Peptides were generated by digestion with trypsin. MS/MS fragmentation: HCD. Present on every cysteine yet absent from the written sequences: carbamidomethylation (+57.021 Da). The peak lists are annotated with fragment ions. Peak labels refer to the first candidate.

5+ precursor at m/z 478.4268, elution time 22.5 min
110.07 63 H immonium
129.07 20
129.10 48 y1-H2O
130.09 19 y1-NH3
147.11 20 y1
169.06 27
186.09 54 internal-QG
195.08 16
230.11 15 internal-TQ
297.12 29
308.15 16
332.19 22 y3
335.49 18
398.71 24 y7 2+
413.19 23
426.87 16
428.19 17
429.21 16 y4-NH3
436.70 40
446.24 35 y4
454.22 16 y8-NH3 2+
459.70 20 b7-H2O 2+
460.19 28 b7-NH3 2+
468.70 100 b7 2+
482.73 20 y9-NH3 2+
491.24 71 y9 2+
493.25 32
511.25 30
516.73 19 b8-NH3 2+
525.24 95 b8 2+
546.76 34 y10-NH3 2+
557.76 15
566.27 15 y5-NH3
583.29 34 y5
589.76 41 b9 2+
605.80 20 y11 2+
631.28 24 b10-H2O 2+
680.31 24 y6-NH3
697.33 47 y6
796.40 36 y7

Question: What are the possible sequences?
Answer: HKM[+15.9949]EHEQIETQGQVNHNGQK
Reliability: 0.99